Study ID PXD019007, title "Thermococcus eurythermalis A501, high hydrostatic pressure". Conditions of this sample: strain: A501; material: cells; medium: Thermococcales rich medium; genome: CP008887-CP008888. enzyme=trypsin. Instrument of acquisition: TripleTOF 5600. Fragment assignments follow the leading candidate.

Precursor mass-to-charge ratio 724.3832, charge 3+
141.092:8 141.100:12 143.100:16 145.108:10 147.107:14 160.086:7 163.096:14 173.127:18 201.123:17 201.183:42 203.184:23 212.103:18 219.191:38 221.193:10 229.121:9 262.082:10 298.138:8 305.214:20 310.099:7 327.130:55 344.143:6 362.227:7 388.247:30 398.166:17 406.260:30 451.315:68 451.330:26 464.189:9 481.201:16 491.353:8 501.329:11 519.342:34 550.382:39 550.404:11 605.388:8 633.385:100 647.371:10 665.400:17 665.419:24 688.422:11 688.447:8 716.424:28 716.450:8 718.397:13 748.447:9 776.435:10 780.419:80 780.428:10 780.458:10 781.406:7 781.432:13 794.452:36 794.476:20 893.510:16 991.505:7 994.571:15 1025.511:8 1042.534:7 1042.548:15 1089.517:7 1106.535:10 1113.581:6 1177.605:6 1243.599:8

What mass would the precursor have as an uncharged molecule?
The m/z less the proton mass (1.00728), all multiplied by 3, is 2170.128 Da.

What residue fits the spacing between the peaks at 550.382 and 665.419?
The two peaks differ by 115.037; this matches aspartate (D), residue mass 115.027.

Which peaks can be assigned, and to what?
y_1 +K[+304.2054] (451.315) | y_2 +V (550.382) | y_3 +D (665.419) | y_4 +E (794.452) | y_5 +V (893.510) | y_6 +T (994.571) | b_1 +[+304.2054]-T (406.260) | b_2 +I (519.342) | b_3 +N (633.385) | b_4 +M[+15.9949] (780.419) | b_6 +PN (991.505) | b_7 +D (1106.535) | y_4-H2O (776.435) | b_2-H2O (501.329) | b_4-CH4SO (716.424) | b_7-CH4SO (1042.548) | b_7-NH3 (1089.517) | b_8-CH4SO (1113.581) | a_2 (491.353) | a_3 (605.388) | int. TV-CO (173.127) | int. TV (201.123) | int. PN (212.103) | int. NM[+15.9949] (262.082) | int. PND (327.130) | int. VED (344.143) | int. PNDA (398.166) | tag ion (305.214)

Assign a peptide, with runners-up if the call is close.
- [+304.2054]-TINM[+15.9949]PNDATVEDVK[+304.2054] [99%]